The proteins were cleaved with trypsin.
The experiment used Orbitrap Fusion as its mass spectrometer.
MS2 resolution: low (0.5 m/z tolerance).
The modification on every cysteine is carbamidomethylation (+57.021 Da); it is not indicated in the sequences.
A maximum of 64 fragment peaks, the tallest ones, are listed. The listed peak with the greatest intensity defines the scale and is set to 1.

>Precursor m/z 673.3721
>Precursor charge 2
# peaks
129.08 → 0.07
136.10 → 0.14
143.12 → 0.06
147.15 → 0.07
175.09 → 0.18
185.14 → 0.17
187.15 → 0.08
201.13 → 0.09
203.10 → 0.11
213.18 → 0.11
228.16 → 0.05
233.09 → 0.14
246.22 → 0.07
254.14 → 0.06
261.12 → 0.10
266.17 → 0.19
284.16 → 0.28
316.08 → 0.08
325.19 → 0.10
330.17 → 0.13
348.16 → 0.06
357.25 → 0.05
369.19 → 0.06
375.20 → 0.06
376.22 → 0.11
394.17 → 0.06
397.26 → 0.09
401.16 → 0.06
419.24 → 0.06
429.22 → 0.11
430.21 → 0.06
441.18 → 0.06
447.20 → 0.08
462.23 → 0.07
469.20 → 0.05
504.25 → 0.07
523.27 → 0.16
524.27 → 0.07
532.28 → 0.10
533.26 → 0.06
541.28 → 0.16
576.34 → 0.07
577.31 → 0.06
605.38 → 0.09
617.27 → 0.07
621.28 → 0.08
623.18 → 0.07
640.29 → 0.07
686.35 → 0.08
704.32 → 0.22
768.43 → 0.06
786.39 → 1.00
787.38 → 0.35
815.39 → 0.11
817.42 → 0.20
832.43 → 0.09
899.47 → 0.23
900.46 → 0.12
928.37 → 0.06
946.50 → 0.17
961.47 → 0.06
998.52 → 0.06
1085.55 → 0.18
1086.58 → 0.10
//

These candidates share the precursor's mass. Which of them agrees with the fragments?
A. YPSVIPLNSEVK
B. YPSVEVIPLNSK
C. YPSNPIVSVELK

Answer: A

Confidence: almost certain, 99%
Fragment matches:
y1-H2O	129.08
y1	147.15
y2-H2O	228.16
a2	233.09
y2	246.22
b2	261.12
b3-H2O	330.17
b3	348.16
y3-H2O	357.25
y3	375.20
a4	419.24
b4-H2O	429.22
b4	447.20
y4	462.23
a5	532.28
y5	576.34
y7-H2O	768.43
y7	786.39
y7 13C	787.38
y8	899.47
y8 13C	900.46
y9	998.52
y10	1085.55
y10 13C	1086.58